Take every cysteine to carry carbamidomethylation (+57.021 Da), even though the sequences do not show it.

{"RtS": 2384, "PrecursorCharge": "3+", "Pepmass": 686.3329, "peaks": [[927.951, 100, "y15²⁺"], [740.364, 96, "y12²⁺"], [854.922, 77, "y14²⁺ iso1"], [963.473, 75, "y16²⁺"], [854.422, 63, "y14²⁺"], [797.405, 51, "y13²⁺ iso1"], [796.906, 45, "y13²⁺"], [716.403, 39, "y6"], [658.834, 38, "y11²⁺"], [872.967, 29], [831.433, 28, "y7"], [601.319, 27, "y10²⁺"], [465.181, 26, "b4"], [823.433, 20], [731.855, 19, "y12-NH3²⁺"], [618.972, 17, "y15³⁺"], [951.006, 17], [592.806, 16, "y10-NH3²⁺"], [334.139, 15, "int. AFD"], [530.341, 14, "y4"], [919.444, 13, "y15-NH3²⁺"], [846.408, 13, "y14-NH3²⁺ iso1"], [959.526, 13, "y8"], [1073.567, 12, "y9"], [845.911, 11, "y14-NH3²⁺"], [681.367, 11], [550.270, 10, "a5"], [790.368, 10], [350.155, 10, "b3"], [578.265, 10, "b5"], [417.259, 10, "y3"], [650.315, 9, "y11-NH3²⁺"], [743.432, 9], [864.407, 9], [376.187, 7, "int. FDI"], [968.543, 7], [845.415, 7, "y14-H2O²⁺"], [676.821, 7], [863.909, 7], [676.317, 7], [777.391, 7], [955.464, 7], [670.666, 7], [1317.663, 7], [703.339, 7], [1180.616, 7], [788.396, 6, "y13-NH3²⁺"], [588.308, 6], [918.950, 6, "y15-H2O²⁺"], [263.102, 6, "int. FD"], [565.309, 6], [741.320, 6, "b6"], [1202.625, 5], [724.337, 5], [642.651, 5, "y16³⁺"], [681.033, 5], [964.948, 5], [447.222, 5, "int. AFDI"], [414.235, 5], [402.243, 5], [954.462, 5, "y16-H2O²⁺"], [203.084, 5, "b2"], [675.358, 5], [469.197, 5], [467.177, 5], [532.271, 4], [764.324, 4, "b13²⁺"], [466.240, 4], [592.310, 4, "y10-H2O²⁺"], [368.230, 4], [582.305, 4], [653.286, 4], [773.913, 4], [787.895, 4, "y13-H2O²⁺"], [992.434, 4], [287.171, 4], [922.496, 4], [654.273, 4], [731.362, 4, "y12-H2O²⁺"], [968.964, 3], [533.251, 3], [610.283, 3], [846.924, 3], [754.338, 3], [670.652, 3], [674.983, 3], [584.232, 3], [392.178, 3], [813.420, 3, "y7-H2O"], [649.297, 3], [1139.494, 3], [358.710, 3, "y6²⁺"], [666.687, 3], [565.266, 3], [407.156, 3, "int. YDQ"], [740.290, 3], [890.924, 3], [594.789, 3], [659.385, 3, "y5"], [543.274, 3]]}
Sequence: MAFDIYDQNKDGQ[Deamidated]INRK (firm, 99%)
Modified residues: deamidation on Q13; Chemical formula: C88H137N25O30S; Calculated mass: 2055.9684 Da; Precursor mass error: +4.1 ppm; Share of listed intensity explained: 75%; Backbone bonds with an ion: 14 of 16; Measured neutral mass: 2055.977 Da

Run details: Sample organism: Adineta vaga. The sample: material: whole animal soluble protein extract. The digest was prepared with trypsin. What were the spectra measured on? timsTOF Pro.